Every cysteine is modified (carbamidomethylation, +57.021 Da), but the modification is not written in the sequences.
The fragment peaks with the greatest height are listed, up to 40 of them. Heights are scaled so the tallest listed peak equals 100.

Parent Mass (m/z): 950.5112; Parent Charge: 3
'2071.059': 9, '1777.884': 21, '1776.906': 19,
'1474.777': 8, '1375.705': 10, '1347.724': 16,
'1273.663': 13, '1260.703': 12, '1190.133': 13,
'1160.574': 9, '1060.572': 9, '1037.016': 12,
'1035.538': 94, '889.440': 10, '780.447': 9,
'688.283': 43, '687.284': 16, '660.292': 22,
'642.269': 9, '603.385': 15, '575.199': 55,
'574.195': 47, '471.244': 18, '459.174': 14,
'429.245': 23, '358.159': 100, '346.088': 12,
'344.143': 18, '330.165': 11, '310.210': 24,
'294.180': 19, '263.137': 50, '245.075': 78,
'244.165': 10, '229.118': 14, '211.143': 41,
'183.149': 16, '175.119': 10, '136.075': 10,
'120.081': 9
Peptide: DEIIPIVPPVPNTSLTDYFALIEHR
ID confidence: 90%
Molecular formula: C132H205N31O39
Calculated mass: 2848.5011 Da
Mass error: +3.7 ppm
Cleavages seen: 6 of 24
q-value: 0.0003
Stretches of unproven order: D1-E2, P5-V7, P8-V10, P11-H24
Fragment ions: imm(F) = 120.081 | imm(Y) = 136.075 | y(1) = 175.119 | b(2) = 245.075 | int. VPP = 294.180 | int. PIV = 310.210 | a(3) = 330.165 | b(3) = 358.159 | b(4) = 471.244 | int. PIVPPV = 603.385 | b(7) = 780.447 | y(18)²⁺ = 1035.538 | y(21)²⁺ = 1190.133 | y(15) = 1776.906

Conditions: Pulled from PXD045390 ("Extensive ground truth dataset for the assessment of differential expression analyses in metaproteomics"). Peptides were produced with trypsin as the protease. Fragmentation by HCD; spectra measured on Orbitrap Exploris 480.